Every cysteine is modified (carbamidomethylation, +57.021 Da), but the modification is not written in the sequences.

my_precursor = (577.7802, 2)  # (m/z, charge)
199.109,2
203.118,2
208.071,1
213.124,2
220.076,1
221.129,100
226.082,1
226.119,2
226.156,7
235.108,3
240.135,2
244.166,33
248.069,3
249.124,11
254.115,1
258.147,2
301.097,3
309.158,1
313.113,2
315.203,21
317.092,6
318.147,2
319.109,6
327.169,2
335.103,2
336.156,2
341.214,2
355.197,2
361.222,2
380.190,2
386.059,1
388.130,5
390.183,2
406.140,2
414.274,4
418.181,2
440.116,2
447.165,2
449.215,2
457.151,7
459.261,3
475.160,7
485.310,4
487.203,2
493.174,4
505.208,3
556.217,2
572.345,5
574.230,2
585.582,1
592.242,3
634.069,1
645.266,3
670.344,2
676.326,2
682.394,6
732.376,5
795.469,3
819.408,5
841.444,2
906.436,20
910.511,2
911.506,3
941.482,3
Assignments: y2 +PK (244.17), y3 +A (315.20), y4 +V (414.27), y5 +A (485.31), y6 +S (572.35), y7 +C (732.38), y8 +S (819.41), y9 +S (906.44), b2 +TF (249.12), b3 +S (336.16), y2-H2O (226.16), b3-H2O (318.15), a2 (221.13), int SC-CO (220.08), int FS (235.11), int SAV-H2O (240.14), int SC (248.07), int SAV (258.15), int CSA-H2O (301.10), int SSC-H2O (317.09), int CSA (319.11), int SSC (335.10), int SCSA (406.14)
Likeliest peptide: TFSSCSAVAPK (99%)
Modifications: only the fixed ones
Molecular formula: C49H79N13O17S
Monoisotopic mass: 1153.5438 Da
Backbone bonds with an ion: 8 of 10
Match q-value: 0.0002

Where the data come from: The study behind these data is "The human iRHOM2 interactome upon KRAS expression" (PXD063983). The sample is from Homo sapiens. Experimental condition: material: cells (anti-HA immunoprecipitate); genotype: HA-iRhom2 wild type; treatment: GFP control; medium: DMEM high glucose with 10% FBS; extract: anti-HA pull-down, on-bead tryptic digest. The digestion used trypsin. For these measurements the instrument was Q Exactive and fragmentation was done by HCD.